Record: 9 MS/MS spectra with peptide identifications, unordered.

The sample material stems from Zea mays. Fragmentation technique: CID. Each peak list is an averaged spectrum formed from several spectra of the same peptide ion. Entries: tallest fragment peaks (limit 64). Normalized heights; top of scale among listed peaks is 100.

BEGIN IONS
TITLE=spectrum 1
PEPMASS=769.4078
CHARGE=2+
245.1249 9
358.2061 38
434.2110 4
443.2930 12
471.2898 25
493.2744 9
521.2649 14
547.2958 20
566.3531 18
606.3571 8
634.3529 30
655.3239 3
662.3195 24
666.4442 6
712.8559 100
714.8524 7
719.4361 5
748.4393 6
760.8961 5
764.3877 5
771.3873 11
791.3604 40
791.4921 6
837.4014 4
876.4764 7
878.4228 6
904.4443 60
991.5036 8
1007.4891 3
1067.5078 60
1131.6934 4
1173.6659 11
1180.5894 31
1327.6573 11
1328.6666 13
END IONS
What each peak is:
y3 +QMR	434.2110
y4 +I	547.2958
y5 +D	662.3195
y6 +E	791.3604
y7 +L	904.4443
y8 +Y	1067.5078
y9 +L	1180.5894
y10 +F	1327.6573
y11^2 +P	712.8559
b3 +IPF	358.2061
b4 +L	471.2898
b5 +Y	634.3529
b7 +LE	876.4764
b8 +D	991.5036
y10-H2O^2	655.3239
a4	443.2930
a5	606.3571
internal PF	245.1249
internal PFLY	521.2649
y10 13C	1328.6666
Proposed peptide: IPFLYLEDIQMR (confident)
Modifications: none
Share of listed intensity explained: 83%
Cleavages seen: 9 of 11

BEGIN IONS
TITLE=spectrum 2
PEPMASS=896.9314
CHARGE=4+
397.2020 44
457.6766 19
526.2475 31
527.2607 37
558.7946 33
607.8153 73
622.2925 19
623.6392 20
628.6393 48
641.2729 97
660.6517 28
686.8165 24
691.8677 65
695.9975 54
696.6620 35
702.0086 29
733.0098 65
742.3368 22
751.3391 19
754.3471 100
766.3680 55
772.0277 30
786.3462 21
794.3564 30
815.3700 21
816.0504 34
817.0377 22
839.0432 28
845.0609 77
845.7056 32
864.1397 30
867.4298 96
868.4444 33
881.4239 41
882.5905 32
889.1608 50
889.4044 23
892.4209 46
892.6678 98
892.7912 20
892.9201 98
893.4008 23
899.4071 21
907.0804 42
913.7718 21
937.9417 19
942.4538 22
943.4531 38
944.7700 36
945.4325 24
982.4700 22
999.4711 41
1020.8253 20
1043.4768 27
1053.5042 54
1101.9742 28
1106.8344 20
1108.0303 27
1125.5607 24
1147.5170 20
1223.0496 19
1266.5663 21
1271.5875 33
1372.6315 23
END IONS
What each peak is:
y3 +YSK	397.2020
y4 +E	526.2475
y5 +D	641.2729
y6 +L	754.3471
y7 +I	867.4298
y8 +W	1053.5042
y8^2	527.2607
y10 +M(ox)A	1271.5875
y11 +T	1372.6315
y11^2	686.8165
y13^2 +SQ	794.3564
y19^2	1101.9742
b11^2	607.8153
b13^2 +PA	691.8677
b18^2	942.4538
b18^3	628.6393
b19^2 +N	999.4711
b22^3 +SQT	772.0277
b24^2 +M(ox)A	1266.5663
y12-NH3^2	742.3368
y15-H2O^2	892.9201
y15-NH3^2	893.4008
prec-H2O^4	892.4209
prec-NH3^4	892.6678
y7 13C	868.4444
Proposed peptide: IHDLIGIHTDVPAPDMGTNSQTM(ox)AWILDEYSK (probable)
Modifications: oxidation on M23
Share of listed intensity explained: 51%
Cleavages seen: 12 of 31
Protein's organism: Zea mays

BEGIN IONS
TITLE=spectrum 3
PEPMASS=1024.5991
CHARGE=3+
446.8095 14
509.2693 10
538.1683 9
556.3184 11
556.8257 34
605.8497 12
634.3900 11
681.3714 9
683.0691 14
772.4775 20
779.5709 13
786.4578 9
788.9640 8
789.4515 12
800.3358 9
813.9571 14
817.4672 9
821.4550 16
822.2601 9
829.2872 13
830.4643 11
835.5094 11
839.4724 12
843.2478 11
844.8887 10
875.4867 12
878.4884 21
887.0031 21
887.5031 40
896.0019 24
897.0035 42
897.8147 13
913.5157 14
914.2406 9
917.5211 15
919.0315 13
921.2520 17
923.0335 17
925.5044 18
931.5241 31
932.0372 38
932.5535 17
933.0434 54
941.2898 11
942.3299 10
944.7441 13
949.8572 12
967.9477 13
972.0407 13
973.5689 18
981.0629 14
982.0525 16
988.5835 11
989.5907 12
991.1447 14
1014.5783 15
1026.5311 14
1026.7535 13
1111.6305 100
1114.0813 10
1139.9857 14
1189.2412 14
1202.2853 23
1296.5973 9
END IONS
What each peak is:
y10	1014.5783
y11 +P	1111.6305
y11^2	556.3184
y12^2 +V	605.8497
b8	875.4867
b9 +L	988.5835
b16^2	839.4724
b17^2 +L	896.0019
b18^2 +A	931.5241
b19^2 +V	981.0629
b16-H2O^2	830.4643
b17-H2O^2	887.0031
b17-NH3^2	887.5031
b18-NH3^2	923.0335
b19-H2O^2	972.0407
b18^2 13C	932.0372
b18^2 13C2	932.5535
b9 13C	989.5907
Proposed peptide: INLVGQLHLLSSTVTTLAVPSPSLLATVAR (probable)
Modifications: none
Share of listed intensity explained: 37%
Cleavages seen: 7 of 29

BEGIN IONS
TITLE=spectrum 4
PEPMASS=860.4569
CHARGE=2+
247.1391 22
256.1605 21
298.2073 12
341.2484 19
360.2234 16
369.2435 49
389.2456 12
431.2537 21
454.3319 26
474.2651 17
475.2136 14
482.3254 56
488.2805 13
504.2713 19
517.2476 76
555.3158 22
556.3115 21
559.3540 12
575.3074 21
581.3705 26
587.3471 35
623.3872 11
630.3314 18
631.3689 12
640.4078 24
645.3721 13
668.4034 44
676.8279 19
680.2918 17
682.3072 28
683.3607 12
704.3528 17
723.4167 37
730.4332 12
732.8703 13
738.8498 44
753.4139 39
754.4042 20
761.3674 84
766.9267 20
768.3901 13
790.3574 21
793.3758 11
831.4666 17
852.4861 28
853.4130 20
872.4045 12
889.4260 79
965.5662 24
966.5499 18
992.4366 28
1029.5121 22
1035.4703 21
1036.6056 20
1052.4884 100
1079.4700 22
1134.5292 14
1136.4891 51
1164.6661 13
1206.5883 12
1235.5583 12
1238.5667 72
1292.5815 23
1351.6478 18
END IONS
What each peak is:
y3 +TIR	389.2456
y4 +D	504.2713
y5 +A	575.3074
y6 +E	704.3528
y7 +G	761.3674
y8 +Q	889.4260
y9 +Y	1052.4884
y10 +W	1238.5667
y11 +L	1351.6478
y12^2 +L	732.8703
y13^2 +A	768.3901
b3 +LAA	256.1605
b4 +L	369.2435
b5 +L	482.3254
b6 +W	668.4034
b7 +Y	831.4666
y8-NH3	872.4045
y9-NH3	1035.4703
a4	341.2484
a5	454.3319
a6	640.4078
internal ALL	298.2073
Proposed peptide: LAALLWYQGEADTIR (confident)
Modifications: none
Share of listed intensity explained: 44%
Cleavages seen: 11 of 14

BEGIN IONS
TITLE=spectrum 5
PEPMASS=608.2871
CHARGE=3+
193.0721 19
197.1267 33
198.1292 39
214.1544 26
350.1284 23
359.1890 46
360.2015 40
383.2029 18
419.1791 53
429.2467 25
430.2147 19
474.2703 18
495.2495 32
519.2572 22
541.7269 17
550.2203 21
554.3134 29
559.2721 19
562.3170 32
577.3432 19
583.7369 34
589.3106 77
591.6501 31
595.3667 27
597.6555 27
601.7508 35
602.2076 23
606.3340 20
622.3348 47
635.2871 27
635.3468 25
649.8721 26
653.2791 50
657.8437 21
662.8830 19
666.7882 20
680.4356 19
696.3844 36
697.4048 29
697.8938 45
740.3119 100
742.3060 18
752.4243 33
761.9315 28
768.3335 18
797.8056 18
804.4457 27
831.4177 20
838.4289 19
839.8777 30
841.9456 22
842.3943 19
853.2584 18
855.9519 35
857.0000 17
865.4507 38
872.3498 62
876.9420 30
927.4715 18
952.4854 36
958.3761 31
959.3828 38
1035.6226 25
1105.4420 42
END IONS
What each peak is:
y3 +DER	419.1791
y5 +SF	653.2791
y6 +S	740.3119
y8 +SM	958.3761
y9 +F	1105.4420
y10^2 +P	601.7508
b4	474.2703
b7 +FPF	865.4507
b8 +S	952.4854
internal SFD	350.1284
internal PFSMS	550.2203
Proposed peptide: KFPTFPFSMSSFDER (confident)
Modifications: none
Share of listed intensity explained: 23%
Cleavages seen: 8 of 14

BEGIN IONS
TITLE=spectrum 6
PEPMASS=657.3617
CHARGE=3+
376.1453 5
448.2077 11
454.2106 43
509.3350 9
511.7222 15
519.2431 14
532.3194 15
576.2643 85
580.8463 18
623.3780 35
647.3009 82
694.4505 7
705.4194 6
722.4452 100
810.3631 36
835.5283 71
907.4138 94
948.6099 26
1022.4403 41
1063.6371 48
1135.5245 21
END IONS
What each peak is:
y4	448.2077
y5 +A	519.2431
y6 +G	576.2643
y7 +A	647.3009
y8 +Y	810.3631
y9 +P	907.4138
y9^2	454.2106
y10 +D	1022.4403
y10^2	511.7222
y11 +I	1135.5245
b5	509.3350
b6 +N	623.3780
b7 +V	722.4452
b8 +I	835.5283
b9 +I	948.6099
b10 +D	1063.6371
b10^2	532.3194
b11^2 +P	580.8463
b7-NH3	705.4194
a7	694.4505
internal DPY	376.1453
Proposed peptide: KPAVINVIIDPYAGAESGR (confident)
Modifications: none
Share of listed intensity explained: 100%
Cleavages seen: 11 of 18

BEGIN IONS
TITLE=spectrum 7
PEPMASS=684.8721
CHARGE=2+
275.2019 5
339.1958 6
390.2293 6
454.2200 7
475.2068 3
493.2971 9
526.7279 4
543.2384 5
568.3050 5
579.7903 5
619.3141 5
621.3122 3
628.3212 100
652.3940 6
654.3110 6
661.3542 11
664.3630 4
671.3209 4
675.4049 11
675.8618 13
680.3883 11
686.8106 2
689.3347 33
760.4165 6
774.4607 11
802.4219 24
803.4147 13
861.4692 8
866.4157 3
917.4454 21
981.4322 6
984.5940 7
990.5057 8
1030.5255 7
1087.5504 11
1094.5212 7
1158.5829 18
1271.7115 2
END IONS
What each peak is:
y2 +KK	275.2019
y3 +D	390.2293
y6 +PSD	689.3347
y7 +L	802.4219
y8 +D	917.4454
y9 +L	1030.5255
y10 +G	1087.5504
y11 +A	1158.5829
y11^2	579.7903
y12^2 +P	628.3212
b4	339.1958
b7 +LDL	680.3883
b11	1094.5212
y6-H2O	671.3209
y12-H2O^2	619.3141
a7	652.3940
prec-H2O^2	675.8618
internal PAGLD	454.2200
internal PSDDK	543.2384
y7 13C	803.4147
Proposed peptide: IPAGLDLPSDDKK (confident)
Modifications: none
Share of listed intensity explained: 74%
Cleavages seen: 9 of 12

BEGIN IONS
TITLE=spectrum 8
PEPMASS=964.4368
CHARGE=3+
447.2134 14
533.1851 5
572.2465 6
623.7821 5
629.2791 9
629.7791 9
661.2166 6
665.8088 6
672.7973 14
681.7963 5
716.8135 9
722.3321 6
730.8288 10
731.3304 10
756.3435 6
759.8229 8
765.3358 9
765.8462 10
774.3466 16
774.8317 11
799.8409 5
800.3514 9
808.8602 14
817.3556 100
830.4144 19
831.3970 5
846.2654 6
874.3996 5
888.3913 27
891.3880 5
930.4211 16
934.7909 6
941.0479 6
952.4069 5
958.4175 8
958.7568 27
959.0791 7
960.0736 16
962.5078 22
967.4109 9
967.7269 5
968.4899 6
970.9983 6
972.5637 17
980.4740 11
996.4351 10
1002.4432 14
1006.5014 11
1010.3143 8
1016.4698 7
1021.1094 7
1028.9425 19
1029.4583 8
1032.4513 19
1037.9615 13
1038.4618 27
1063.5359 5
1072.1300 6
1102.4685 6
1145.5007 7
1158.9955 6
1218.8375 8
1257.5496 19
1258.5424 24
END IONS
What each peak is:
y5	447.2134
y9	817.3556
y10 +A	888.3913
y12 +GS	1032.4513
y14 +PQ	1257.5496
y14^2	629.2791
y15^2 +S	672.7973
y17^2 +VS	765.8462
b10	830.4144
b12 +AD	1016.4698
b13 +E	1145.5007
b14^2 +T	623.7821
b16^2 +DV	730.8288
b17^2 +S	774.3466
b20^2 +SPQ	930.4211
b22^2 +GS	1002.4432
b23^2 +A	1037.9615
y13-NH3^2	572.2465
y25-H2O^2	1158.9955
b17-H2O^2	765.3358
b18-H2O^2	808.8602
b23-H2O^2	1028.9425
b23-NH3^2	1029.4583
prec-H2O^3	958.4175
prec-NH3^3	958.7568
y14^2 13C	629.7791
b16^2 13C	731.3304
prec-NH3^3 13C	959.0791
b23^2 13C	1038.4618
y14 13C	1258.5424
Proposed peptide: KGSAAAAAAMADETDVSSPQGSAPGSEGGGEK (probable)
Modifications: none
Share of listed intensity explained: 65%
Cleavages seen: 12 of 31

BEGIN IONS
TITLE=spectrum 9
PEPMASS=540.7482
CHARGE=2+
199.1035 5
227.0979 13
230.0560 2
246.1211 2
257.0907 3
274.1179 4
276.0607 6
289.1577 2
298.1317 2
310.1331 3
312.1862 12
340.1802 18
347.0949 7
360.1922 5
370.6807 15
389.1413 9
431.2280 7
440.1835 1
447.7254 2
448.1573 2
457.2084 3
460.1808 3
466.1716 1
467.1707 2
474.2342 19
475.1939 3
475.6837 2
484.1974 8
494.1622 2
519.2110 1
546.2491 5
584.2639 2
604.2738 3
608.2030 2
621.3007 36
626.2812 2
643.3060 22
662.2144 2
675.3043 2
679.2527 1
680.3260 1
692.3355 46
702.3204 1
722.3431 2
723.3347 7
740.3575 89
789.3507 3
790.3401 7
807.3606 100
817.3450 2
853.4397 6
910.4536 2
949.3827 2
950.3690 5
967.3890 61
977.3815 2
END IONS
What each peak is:
y2 +NR	289.1577
y3 +A	360.1922
y4 +N	474.2342
y5 +F	621.3007
y6 +A	692.3355
y7 +D	807.3606
y8 +C(cam)	967.3890
y8^2	484.1974
b2 +IC(cam)	274.1179
b3 +D	389.1413
b4 +A	460.1808
y4-NH3	457.2084
y5-NH3	604.2738
y6-NH3	675.3043
y7-H2O	789.3507
y7-NH3	790.3401
y8-H2O	949.3827
y8-NH3	950.3690
y8-H2O^2	475.1939
y8-NH3^2	475.6837
a2	246.1211
internal C(cam)D	276.0607
internal C(cam)DA	347.0949
internal C(cam)DAF	494.1622
Proposed peptide: IC(cam)DAFNANR (confident)
Modifications: carbamidomethylation on C2
Share of listed intensity explained: 59%
Cleavages seen: 7 of 8